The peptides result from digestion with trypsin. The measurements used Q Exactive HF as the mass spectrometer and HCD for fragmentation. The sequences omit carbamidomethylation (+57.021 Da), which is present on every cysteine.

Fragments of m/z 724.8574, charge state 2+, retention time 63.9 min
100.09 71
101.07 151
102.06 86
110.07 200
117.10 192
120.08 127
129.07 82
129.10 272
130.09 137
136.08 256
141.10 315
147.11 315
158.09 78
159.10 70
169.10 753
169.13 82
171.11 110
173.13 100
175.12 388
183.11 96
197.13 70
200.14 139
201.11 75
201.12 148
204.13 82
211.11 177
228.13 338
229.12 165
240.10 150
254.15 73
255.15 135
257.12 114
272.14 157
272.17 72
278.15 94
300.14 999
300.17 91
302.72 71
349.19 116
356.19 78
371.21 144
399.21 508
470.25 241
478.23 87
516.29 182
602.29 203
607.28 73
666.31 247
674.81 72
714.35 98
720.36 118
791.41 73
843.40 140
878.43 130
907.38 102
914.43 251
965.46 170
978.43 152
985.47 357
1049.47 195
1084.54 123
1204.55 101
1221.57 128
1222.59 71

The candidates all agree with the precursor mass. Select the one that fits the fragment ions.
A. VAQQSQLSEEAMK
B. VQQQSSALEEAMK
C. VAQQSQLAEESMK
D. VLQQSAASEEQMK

Select B (VQQQSSALEEAMK). The b and y ions that match come to 6 for A, 12 for B, 4 for C and 2 for D.

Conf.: 99%
Fragment assignments: 101.07 (imm Q), 102.06 (imm E), 129.10 (y(1)-H2O), 130.09 (y(1)-NH3), 147.11 (y(1)), 200.14 (a(2)), 211.11 (b(2)-NH3), 228.13 (b(2)), 278.15 (y(2)), 349.19 (y(3)), 356.19 (b(3)), 478.23 (y(4)), 602.29 (y(11)-H2O^2), 607.28 (y(5)), 666.31 (y(12)-H2O^2), 720.36 (y(6)), 791.41 (y(7)), 878.43 (y(8)), 965.46 (y(9)), 1204.55 (y(11)-NH3), 1221.57 (y(11))